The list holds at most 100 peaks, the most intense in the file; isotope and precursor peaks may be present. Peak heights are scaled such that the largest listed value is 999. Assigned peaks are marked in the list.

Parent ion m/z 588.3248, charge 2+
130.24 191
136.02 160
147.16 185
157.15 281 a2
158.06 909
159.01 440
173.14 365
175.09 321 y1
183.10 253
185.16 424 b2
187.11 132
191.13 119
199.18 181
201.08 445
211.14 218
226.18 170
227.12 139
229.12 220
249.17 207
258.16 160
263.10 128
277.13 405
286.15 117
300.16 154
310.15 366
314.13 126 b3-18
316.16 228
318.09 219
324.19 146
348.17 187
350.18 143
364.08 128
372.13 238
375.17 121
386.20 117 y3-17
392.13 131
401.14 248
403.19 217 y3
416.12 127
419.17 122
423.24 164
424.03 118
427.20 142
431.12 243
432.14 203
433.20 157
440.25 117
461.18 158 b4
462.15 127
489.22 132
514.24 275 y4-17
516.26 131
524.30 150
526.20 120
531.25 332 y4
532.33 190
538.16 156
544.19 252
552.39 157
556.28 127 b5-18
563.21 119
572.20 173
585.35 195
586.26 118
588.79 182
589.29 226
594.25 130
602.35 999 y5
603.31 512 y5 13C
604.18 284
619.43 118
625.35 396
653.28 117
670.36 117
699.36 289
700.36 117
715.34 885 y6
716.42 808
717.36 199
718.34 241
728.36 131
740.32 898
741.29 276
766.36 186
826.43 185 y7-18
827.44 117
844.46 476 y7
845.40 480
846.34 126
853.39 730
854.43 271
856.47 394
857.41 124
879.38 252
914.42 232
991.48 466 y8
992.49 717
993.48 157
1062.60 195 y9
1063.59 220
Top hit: LAFEIAQLDR
Certainty: 0.99
Runners-up: none close
PTMs: none; Formula: C53H86N14O16; Calculated monoisotopic mass: 1174.6346 Da; Error: +0.4 ppm; Matched intensity: 24%; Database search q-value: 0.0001; Source protein: Anti-sigma-factor antagonist (Tery_3890, Q10XU8); Precursor neutral mass: 1174.635 Da

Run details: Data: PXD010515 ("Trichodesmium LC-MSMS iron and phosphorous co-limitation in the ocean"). Species: Trichodesmium erythraeum IMS101. Experimental condition: strain: IMS101. Proteolysis: trypsin. Measurements were performed with Orbitrap Fusion as the instrument. The fragment scans are low resolution (about ±0.5 m/z).